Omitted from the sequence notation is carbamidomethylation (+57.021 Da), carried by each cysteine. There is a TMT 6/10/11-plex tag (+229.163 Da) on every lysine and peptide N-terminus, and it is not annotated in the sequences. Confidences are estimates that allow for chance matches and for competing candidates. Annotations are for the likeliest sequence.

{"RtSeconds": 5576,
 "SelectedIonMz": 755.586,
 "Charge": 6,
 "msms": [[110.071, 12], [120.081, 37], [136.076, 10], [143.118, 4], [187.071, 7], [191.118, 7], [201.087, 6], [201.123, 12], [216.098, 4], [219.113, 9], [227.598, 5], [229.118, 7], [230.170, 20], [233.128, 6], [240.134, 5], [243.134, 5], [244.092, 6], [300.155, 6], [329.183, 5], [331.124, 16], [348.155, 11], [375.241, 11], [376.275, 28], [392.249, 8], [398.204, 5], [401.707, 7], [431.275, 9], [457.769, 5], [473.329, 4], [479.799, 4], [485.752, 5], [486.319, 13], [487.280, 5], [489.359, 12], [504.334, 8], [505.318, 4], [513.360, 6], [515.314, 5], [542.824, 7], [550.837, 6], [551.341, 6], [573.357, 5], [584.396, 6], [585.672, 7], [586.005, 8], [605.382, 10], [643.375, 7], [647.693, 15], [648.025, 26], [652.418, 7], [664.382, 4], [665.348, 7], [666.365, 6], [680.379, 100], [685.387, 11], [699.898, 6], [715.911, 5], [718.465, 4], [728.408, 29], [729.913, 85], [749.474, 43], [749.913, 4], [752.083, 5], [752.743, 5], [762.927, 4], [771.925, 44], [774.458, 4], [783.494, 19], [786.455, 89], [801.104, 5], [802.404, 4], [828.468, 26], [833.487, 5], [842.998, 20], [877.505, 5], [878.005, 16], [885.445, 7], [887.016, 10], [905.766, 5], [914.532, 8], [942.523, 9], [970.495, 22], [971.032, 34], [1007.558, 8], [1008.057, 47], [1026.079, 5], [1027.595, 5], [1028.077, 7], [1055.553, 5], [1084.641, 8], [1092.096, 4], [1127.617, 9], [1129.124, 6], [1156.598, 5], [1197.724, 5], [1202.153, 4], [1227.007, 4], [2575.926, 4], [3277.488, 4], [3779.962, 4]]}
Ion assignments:
m/z 376.275: y1 +K
m/z 505.318: y2 +E
m/z 665.348: y3 +C
m/z 802.404: y4 +H
m/z 401.707: y4++
m/z 970.495: y6 +PA
m/z 485.752: y6++
m/z 664.382: y7++ +K
m/z 699.898: y8++ +A
m/z 728.408: y9++ +G
m/z 771.925: y10++ +S
m/z 828.468: y11++ +I
m/z 878.005: y12++ +V
m/z 585.672: y12+++
m/z 942.523: y13++ +E
m/z 971.032: y14++ +G
m/z 647.693: y14+++
m/z 685.387: y15+++ +L
m/z 1092.096: y16++ +E
m/z 1127.617: y17++ +A
m/z 752.083: y17+++
m/z 801.104: y18+++ +F
m/z 486.319: b5++
m/z 550.837: b6++ +E
m/z 680.379: b9++ +SGD
m/z 729.913: b10++ +V
m/z 786.455: b11++ +L
m/z 842.998: b12++ +L
m/z 1008.057: b16++
m/z 762.927: y10-H2O++
m/z 877.505: b13-H2O++
m/z 1129.124: b18-H2O++
m/z 752.743: precursor-NH3^6
m/z 187.071: internal AD
m/z 191.118: internal FA-CO
m/z 201.087: internal AE
m/z 201.123: internal LS
m/z 216.098: internal SGA
m/z 219.113: internal FA
m/z 229.118: internal DI
m/z 243.134: internal EL
m/z 244.092: internal GAD
m/z 300.155: internal ADI
m/z 329.183: internal LSGA
m/z 331.124: internal SGAD
m/z 348.155: internal FAE
m/z 573.357: internal SGAK
m/z 110.071: imm. H
m/z 120.081: imm. F
m/z 230.170: tag ion
m/z 551.341: b6++ 13C
m/z 586.005: y12+++ 13C
m/z 648.025: y14+++ 13C
Plausible peptides:
1. EAALKESGDVLLSGADIFAELGEVISGAKPAHCEK (confidence 99%)
Formula: C189[13C]16H335N45[15N]4O62S
Bonds covered: 24 of 34
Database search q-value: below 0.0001
Protein match: Ketimine reductase mu-crystallin (Crym, O54983)
Location: 251-285
Taxon: Mus musculus
Order taken from the database: E1-K5, S7-D9, S13-D16, P30-A31

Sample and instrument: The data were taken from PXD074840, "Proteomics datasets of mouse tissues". The sample under study is from Mus musculus. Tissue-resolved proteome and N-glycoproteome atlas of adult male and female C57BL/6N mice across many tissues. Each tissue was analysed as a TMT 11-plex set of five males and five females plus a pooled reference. Sample conditions: strain: C57BL/6N; sex: male and female mixed in TMT set. Protein cleavage by trypsin. Data were collected with HCD fragmentation on Orbitrap Exploris 240.